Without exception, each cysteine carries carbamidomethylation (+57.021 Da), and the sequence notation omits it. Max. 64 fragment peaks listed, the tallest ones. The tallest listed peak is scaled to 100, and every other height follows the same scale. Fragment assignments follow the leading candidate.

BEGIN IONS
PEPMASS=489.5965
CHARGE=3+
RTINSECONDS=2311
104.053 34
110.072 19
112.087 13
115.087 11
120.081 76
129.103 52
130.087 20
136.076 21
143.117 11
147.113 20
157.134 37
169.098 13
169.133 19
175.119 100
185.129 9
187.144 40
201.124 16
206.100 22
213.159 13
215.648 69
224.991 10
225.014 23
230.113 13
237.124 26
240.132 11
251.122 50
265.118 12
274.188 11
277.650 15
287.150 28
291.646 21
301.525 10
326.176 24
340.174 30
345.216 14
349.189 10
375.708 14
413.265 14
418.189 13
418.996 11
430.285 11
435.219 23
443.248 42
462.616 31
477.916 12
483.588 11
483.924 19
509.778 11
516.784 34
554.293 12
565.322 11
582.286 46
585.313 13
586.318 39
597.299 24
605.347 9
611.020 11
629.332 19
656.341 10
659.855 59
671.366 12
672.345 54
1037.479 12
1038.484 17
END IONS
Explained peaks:
- imm. M, 104.053
- imm. R-NH3, 112.087
- imm. F, 120.081
- y1, 175.119
- y3^2, 215.648
- a2, 251.122
- y2, 274.188
- b4^2, 291.646
- b5^2, 340.174
- y3-NH3, 413.265
- b3-NH3, 418.189
- y3, 430.285
- b3, 435.219
- y8^2, 443.248
- p-H2O^3, 483.588
- p-NH3^3, 483.924
- y9^2, 516.784
- a4, 554.293
- b4, 582.286
- y5-NH3, 585.313
- y10-NH3^2, 586.318
- b10^2, 597.299
- y11-NH3^2, 659.855
- y6-H2O, 671.366
- y6-NH3, 672.345
- b9, 1037.479
Best candidate: MFRFPVSGDRVR [0.99]
Modifications: none; Formula: C65H103N21O16S; Theoretical neutral mass: 1465.7612 Da; Precursor mass error: +4.4 ppm; Matched intensity: 56%; Bonds covered: 6 of 11; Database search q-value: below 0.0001; Observed mass: 1465.768 Da; Order not fixed by the main ion series: M1-R3, V6-D9

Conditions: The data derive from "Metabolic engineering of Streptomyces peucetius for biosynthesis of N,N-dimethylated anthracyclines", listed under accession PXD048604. The sample comes from Streptomyces peucetius subsp. caesius. enzyme=trypsin. MS2 spectra: HCD, acquired on Q Exactive HF.